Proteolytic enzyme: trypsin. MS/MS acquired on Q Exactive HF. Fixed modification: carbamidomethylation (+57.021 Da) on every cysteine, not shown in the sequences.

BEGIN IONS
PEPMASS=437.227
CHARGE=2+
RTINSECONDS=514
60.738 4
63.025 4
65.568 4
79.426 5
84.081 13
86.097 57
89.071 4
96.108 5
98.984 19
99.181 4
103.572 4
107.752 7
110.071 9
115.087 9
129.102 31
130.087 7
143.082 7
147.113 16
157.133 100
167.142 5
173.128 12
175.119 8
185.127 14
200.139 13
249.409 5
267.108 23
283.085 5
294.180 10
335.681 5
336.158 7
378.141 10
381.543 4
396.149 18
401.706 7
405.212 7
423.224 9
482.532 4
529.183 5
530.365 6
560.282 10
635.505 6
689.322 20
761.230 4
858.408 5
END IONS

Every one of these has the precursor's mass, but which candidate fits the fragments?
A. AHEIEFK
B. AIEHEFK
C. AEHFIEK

B: AIEHEFK.

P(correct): 99%
Labelled peaks: a2 = 157.133, L/I immonium = 86.097, y1-H2O = 129.102, internal EH = 267.108, y5 = 689.322, internal EHE = 396.149, y1 = 147.113, b2 = 185.127, K-NH3 immonium = 84.081, internal EHE-H2O = 378.141, y4 = 560.282, y2 = 294.180, H immonium = 110.071, y3 = 423.224, y5-H2O²⁺ = 336.158, y3-H2O = 405.212, y1-NH3 = 130.087, y6²⁺ = 401.706